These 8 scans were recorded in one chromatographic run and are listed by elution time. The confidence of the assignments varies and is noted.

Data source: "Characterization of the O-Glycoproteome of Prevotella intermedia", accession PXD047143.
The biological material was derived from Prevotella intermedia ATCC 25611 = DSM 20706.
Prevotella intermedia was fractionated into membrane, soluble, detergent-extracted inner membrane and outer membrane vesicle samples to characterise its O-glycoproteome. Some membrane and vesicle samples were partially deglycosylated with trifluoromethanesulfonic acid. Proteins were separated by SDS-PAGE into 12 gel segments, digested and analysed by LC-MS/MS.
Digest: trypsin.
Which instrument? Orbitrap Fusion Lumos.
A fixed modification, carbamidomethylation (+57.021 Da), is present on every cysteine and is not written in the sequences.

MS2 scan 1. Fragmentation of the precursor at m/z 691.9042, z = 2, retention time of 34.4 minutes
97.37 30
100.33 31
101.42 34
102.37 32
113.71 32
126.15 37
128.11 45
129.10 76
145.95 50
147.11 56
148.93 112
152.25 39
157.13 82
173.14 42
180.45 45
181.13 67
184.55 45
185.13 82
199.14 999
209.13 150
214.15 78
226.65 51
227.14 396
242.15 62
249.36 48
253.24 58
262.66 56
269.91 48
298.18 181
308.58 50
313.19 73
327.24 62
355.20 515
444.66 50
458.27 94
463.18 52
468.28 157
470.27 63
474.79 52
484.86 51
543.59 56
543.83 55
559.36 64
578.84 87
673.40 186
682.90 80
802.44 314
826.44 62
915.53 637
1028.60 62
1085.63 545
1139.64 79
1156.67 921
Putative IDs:
1. (ac)-AIAGILENGNLKK [0.80]
Fragment ions: 147.11 is y_1, 559.36 is y_5, 673.40 is y_6, 802.44 is y_7, 915.53 is y_8, 458.27 is y_8++, 1085.63 is y_10, 1156.67 is y_11, 578.84 is y_11++, 227.14 is b_2, 298.18 is b_3, 355.20 is b_4, 468.28 is b_5, 129.10 is y_1-H2O, 1139.64 is y_11-NH3, 209.13 is b_2-H2O, 199.14 is a_2, 682.90 is precursor-H2O++, 157.13 is internal IA-CO, 185.13 is internal IA, 242.15 is internal IAG

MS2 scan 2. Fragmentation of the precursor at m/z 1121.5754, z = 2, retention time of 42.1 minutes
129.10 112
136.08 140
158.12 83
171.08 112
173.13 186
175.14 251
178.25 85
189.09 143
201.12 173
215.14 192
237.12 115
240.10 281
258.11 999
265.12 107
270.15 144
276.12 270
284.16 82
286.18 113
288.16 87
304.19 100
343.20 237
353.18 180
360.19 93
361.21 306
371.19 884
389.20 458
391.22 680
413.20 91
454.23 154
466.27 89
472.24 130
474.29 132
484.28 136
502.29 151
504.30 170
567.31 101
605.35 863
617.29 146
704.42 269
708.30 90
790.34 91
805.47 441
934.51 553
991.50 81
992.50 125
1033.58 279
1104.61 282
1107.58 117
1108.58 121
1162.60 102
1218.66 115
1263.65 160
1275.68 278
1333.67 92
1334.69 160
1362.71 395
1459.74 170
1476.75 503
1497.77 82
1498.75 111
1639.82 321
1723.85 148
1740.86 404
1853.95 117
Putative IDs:
1. TSSIITYNSGNAVETVTISE(me)K(me) [0.75]
Fragment ions: 304.19 is y_2, 391.22 is y_3, 504.30 is y_4, 605.35 is y_5, 704.42 is y_6, 805.47 is y_7, 934.51 is y_8, 1033.58 is y_9, 1104.61 is y_10, 1218.66 is y_11, 1275.68 is y_12, 1362.71 is y_13, 1476.75 is y_14, 1639.82 is y_15, 1740.86 is y_16, 1853.95 is y_17, 189.09 is b_2, 276.12 is b_3, 389.20 is b_4, 502.29 is b_5, 286.18 is y_2-H2O, 1459.74 is y_14-NH3, 1723.85 is y_16-NH3, 171.08 is b_2-H2O, 258.11 is b_3-H2O, 371.19 is b_4-H2O, 484.28 is b_5-H2O, 361.21 is a_4, 474.29 is a_5, 173.13 is internal SI-CO, 201.12 is internal SI, 215.14 is internal IT, 237.12 is internal TY-CO, 265.12 is internal TY, 270.15 is internal SSI-H2O, 288.16 is internal SSI, 136.08 is immonium Y

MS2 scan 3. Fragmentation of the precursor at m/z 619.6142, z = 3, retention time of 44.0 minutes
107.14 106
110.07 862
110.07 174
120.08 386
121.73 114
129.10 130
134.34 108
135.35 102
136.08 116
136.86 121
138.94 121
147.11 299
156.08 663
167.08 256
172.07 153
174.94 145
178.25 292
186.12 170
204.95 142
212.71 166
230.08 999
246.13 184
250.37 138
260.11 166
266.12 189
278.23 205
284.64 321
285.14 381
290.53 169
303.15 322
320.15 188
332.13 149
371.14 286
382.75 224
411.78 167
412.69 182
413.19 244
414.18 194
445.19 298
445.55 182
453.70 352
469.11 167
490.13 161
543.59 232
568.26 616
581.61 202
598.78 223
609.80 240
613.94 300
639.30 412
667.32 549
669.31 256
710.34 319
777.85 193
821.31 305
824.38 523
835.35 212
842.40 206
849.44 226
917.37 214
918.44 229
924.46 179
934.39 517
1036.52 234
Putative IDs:
1. DNFFHCLVNAAHQFH [0.99]
Fragment ions: 156.08 is y_1, 303.15 is y_2, 568.26 is y_4, 284.64 is y_4++, 639.30 is y_5, 320.15 is y_5++, 710.34 is y_6, 824.38 is y_7, 412.69 is y_7++, 598.78 is y_10++, 667.32 is y_11++, 230.08 is b_2, 821.31 is b_6, 934.39 is b_7, 777.85 is b_13++, 285.14 is y_2-H2O, 413.19 is y_3-H2O, 414.18 is y_3-NH3, 917.37 is b_7-NH3, 613.94 is precursor-NH3+++, 266.12 is internal HQ, 110.07 is immonium H, 120.08 is immonium F

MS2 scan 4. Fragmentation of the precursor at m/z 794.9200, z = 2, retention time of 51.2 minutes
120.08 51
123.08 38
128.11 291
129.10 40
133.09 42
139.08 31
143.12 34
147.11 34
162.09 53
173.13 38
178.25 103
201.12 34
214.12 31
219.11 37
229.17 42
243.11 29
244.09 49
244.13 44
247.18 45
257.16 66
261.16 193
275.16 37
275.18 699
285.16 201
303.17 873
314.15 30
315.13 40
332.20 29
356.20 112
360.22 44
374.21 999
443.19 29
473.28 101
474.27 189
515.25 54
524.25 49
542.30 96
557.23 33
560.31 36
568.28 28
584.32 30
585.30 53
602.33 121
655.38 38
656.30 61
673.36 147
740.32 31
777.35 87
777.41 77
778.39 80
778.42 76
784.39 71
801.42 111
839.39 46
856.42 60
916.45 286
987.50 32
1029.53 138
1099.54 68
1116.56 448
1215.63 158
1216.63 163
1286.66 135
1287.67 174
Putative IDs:
1. (ac)-IFAVSIDQAQNVNK [0.70]
Fragment ions: 147.11 is y_1, 261.16 is y_2, 360.22 is y_3, 474.27 is y_4, 602.33 is y_5, 673.36 is y_6, 801.42 is y_7, 916.45 is y_8, 1029.53 is y_9, 1116.56 is y_10, 1215.63 is y_11, 1286.66 is y_12, 303.17 is b_2, 374.21 is b_3, 473.28 is b_4, 560.31 is b_5, 987.50 is b_9, 129.10 is y_1-H2O, 244.13 is y_2-NH3, 585.30 is y_5-NH3, 784.39 is y_7-NH3, 1099.54 is y_10-NH3, 285.16 is b_2-H2O, 356.20 is b_3-H2O, 542.30 is b_5-H2O, 655.38 is b_6-H2O, 128.11 is a_1, 275.18 is a_2, 173.13 is internal SI-CO, 201.12 is internal SI, 214.12 is internal NV, 219.11 is internal FA, 243.11 is internal QN, 244.09 is internal DQ, 314.15 is internal AQN, 315.13 is internal DQA, 443.19 is internal DQAQ, 120.08 is immonium F, 1216.63 is y_11 isotope, 1287.67 is y_12 isotope

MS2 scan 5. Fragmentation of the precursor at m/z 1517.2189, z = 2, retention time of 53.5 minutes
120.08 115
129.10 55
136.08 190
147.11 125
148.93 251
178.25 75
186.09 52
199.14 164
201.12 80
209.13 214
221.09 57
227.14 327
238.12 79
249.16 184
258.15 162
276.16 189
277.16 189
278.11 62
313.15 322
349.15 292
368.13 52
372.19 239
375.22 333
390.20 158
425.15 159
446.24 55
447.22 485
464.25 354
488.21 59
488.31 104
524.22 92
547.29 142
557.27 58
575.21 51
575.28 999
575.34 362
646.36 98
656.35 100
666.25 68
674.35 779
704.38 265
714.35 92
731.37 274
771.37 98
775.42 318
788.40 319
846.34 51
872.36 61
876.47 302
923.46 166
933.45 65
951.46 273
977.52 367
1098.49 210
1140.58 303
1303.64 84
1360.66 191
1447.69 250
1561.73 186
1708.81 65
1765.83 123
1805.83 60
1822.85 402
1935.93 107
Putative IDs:
1. (+26)-LSYGQVGGYM(ox)IGGFNSGYYTTAESIVEK [0.90]
Fragment ions: 147.11 is y_1, 276.16 is y_2, 375.22 is y_3, 488.31 is y_4, 575.34 is y_5, 704.38 is y_6, 775.42 is y_7, 876.47 is y_8, 977.52 is y_9, 1140.58 is y_10, 1303.64 is y_11, 1360.66 is y_12, 1447.69 is y_13, 1561.73 is y_14, 1708.81 is y_15, 1765.83 is y_16, 1822.85 is y_17, 1935.93 is y_18, 227.14 is b_2, 390.20 is b_3, 447.22 is b_4, 575.28 is b_5, 674.35 is b_6, 731.37 is b_7, 788.40 is b_8, 951.46 is b_9, 1098.49 is b_10, 129.10 is y_1-H2O, 258.15 is y_2-H2O, 1805.83 is y_17-NH3, 209.13 is b_2-H2O, 372.19 is b_3-H2O, 557.27 is b_5-H2O, 656.35 is b_6-H2O, 714.35 is b_7-NH3, 771.37 is b_8-NH3, 933.45 is b_9-H2O, 199.14 is a_2, 547.29 is a_5, 646.36 is a_6, 923.46 is a_9, 186.09 is internal GQ, 201.12 is internal SI, 221.09 is internal YG, 278.11 is internal GGY, 349.15 is internal YGQ, 368.13 is internal GYM(ox), 425.15 is internal GGYM(ox), 120.08 is immonium F, 136.08 is immonium Y

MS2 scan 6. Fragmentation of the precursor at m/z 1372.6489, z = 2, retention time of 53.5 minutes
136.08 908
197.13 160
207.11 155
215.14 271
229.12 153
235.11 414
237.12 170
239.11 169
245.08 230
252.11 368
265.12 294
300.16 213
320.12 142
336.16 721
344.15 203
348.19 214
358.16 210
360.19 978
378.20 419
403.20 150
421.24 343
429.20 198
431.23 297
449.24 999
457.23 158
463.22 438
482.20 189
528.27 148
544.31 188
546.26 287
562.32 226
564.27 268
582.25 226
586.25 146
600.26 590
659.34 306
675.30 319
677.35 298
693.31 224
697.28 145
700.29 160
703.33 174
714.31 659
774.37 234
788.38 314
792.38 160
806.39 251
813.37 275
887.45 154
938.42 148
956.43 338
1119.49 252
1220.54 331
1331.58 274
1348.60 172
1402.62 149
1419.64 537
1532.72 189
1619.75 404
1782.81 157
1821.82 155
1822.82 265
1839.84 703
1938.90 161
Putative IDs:
1. LTYALDEVGYSIAQTYE(me)VNHTE(me)EA [0.45]
2. LTYALDEVGYSIAQTYE(me)VNHTEE(me)A [0.45]
Fragment ions, assuming the first: 600.26 is y_5, 714.31 is y_6, 813.37 is y_7, 956.43 is y_8, 1119.49 is y_9, 1220.54 is y_10, 1348.60 is y_11, 1419.64 is y_12, 1532.72 is y_13, 1619.75 is y_14, 1782.81 is y_15, 1839.84 is y_16, 1938.90 is y_17, 215.14 is b_2, 378.20 is b_3, 449.24 is b_4, 562.32 is b_5, 677.35 is b_6, 806.39 is b_7, 344.15 is y_3-H2O, 582.25 is y_5-H2O, 697.28 is y_6-NH3, 938.42 is y_8-H2O, 1331.58 is y_11-NH3, 1402.62 is y_12-NH3, 1821.82 is y_16-H2O, 1822.82 is y_16-NH3, 197.13 is b_2-H2O, 360.19 is b_3-H2O, 431.23 is b_4-H2O, 544.31 is b_5-H2O, 659.34 is b_6-H2O, 788.38 is b_7-H2O, 887.45 is b_8-H2O, 421.24 is a_4, 207.11 is internal YA-CO, 229.12 is internal LD, 235.11 is internal YA, 237.12 is internal TY-CO, 239.11 is internal HT, 245.08 is internal DE, 252.11 is internal NH, 265.12 is internal TY, 300.16 is internal ALD, 336.16 is internal TYA, 348.19 is internal YAL, 358.16 is internal LDE, 429.20 is internal ALDE, 457.23 is internal LDEV, 463.22 is internal YALD, 136.08 is immonium Y

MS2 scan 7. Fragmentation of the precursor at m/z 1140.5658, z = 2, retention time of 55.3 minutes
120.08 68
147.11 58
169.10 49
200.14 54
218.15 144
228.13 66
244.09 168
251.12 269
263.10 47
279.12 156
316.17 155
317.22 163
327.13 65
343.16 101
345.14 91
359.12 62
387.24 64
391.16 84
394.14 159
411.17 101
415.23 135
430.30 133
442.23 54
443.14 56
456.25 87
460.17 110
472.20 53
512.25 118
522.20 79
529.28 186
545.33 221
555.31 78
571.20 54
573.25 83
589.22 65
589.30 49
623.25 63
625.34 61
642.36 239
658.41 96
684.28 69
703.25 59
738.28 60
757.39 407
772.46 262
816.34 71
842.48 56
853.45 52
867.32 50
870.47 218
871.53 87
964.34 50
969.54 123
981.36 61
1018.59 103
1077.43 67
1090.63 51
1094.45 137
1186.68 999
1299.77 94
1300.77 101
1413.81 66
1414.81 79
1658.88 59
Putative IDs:
1. MFDQTDENLPAFVNIDIVAK [0.99]
Fragment ions: 147.11 is y_1, 218.15 is y_2, 317.22 is y_3, 430.30 is y_4, 545.33 is y_5, 658.41 is y_6, 772.46 is y_7, 871.53 is y_8, 1018.59 is y_9, 1186.68 is y_11, 1299.77 is y_12, 1413.81 is y_13, 279.12 is b_2, 394.14 is b_3, 522.20 is b_4, 623.25 is b_5, 738.28 is b_6, 867.32 is b_7, 981.36 is b_8, 1094.45 is b_9, 200.14 is y_2-H2O, 964.34 is b_8-NH3, 1077.43 is b_9-NH3, 251.12 is a_2, 169.10 is internal PA, 228.13 is internal NL, 244.09 is internal DQ, 263.10 is internal FD, 316.17 is internal PAF, 327.13 is internal DQT-H2O, 343.16 is internal NID, 345.14 is internal DQT, 359.12 is internal DEN, 391.16 is internal FDQ, 415.23 is internal PAFV, 442.23 is internal VNID, 456.25 is internal NIDI, 460.17 is internal DQTD, 472.20 is internal DENL, 529.28 is internal PAFVN, 642.36 is internal PAFVNI, 120.08 is immonium F, 1300.77 is y_12 isotope, 1414.81 is y_13 isotope

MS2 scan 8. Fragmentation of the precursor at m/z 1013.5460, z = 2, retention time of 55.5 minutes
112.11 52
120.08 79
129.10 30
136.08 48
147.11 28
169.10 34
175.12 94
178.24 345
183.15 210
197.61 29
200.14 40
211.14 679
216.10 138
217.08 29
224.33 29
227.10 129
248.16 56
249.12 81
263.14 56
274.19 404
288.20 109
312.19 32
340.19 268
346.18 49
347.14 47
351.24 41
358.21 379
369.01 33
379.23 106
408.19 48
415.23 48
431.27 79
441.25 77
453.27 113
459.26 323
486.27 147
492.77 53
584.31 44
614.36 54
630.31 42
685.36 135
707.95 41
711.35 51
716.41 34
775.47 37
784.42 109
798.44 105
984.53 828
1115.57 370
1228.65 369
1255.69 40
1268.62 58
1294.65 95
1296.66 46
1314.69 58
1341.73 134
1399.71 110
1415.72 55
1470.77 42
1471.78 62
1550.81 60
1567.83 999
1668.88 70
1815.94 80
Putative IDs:
1. (+26)-LAFTPEIIMPSWKPDVR [0.90]
Fragment ions: 175.12 is y_1, 274.19 is y_2, 486.27 is y_4, 614.36 is y_5, 984.53 is y_8, 492.77 is y_8++, 1115.57 is y_9, 1228.65 is y_10, 1341.73 is y_11, 1470.77 is y_12, 1567.83 is y_13, 784.42 is y_13++, 1668.88 is y_14, 1815.94 is y_15, 211.14 is b_2, 358.21 is b_3, 459.26 is b_4, 685.36 is b_6, 798.44 is b_7, 1550.81 is y_13-NH3, 441.25 is b_4-H2O, 112.11 is a_1, 183.15 is a_2, 431.27 is a_4, 227.10 is internal PE, 249.12 is internal FT, 340.19 is internal PEI, 346.18 is internal FTP, 453.27 is internal PEII, 584.31 is internal PEIIM, 711.35 is internal PSWKPD, 120.08 is immonium F, 1471.78 is y_12 isotope